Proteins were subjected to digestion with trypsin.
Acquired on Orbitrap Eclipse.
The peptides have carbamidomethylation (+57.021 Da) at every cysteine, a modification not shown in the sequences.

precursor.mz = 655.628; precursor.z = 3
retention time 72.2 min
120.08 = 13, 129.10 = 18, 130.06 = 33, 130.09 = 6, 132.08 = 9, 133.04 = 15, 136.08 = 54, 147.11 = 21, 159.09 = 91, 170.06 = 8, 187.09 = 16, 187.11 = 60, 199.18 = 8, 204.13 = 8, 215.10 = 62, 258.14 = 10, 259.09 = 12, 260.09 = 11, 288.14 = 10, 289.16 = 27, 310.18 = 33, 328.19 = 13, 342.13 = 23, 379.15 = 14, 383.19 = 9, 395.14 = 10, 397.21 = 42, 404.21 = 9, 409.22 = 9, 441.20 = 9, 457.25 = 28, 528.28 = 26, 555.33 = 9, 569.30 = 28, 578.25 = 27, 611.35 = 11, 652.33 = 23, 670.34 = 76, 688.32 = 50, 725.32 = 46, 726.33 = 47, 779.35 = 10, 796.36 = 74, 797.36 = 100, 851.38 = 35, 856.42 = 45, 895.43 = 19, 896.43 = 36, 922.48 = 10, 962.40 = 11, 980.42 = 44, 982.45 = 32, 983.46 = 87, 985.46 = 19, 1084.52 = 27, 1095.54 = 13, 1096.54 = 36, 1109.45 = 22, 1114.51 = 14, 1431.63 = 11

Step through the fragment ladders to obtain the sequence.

Precursor m/z = 655.628, charge = 3+, neutral mass = 1963.862 Da.

y series, read from the C-terminus, beginning at water plus a proton (19.018):
y1 147.11: +128.09 = K
y2 310.18: +163.07 = Y
y3 457.25: +147.07 = F
y4 528.28: +71.03 = A
y5 688.32: +160.04 = C(+57.02)
y6 851.38: +163.06 = Y
y7 980.42: +129.04 = E
y8 1109.45: +129.03 = E
Gap between the last y ion and the whole peptide (MH+): 855.42 = a gap of unknown composition

We read the b series from the N-terminus, starting from a proton (1.007):
b(n) 569.30: +568.29 = a gap of unknown composition
b(n) 670.34: +101.04 = T
b(n) 856.42: +186.08 = W
b(n) 985.46: +129.04 = E
b(n) 1114.51: +129.05 = E

Together the steps give {568.29}TWEEYCAFYK, with each open stretch written as its mass.

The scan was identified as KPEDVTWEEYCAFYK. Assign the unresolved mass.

568.29 = KPEDV (calculated 568.286)
The whole peptide comes to 1963.866 Da, against 1963.862 measured.

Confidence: near certain, 99%
Interpreted peaks: y1 (147.11); y2 (310.18); y3 (457.25); y4 (528.28); y5 (688.32); y6 (851.38); y7 (980.42); y8 (1109.45); b5 (569.30); b6 (670.34); b7 (856.42); b8 (985.46); b9 (1114.51); y1-H2O (129.10); y1-NH3 (130.09); y7-H2O (962.40); b6-H2O (652.33); int. CAF (379.15); int. YCA (395.14); int. PEDV (441.20); immonium F (120.08); immonium C(cam) (133.04); immonium Y (136.08); immonium W (159.09)